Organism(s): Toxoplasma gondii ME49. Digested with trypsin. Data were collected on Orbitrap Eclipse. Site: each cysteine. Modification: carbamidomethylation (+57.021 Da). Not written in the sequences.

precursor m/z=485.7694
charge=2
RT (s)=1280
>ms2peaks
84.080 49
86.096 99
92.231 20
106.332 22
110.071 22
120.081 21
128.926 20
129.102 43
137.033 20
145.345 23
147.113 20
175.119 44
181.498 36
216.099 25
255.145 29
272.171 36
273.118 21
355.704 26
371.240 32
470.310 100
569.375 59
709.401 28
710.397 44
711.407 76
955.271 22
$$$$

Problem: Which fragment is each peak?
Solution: 470.31 is y4; 569.38 is y5; 175.12 is y1; 272.17 is y2; 371.24 is y3; 255.15 is y2-NH3; 273.12 is internal GSQ

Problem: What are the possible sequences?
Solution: EGSQVVVPR
Certainty: near certain, 99%

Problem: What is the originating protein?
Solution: Hydrolase, NUDIX family protein (TGME49_227450, S8GFM7), residues 70 to 78.

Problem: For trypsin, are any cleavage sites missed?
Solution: It has none.

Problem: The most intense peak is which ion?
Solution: At m/z 470.310: y4, corresponding to the last 4 residues (VVPR), charge 1+.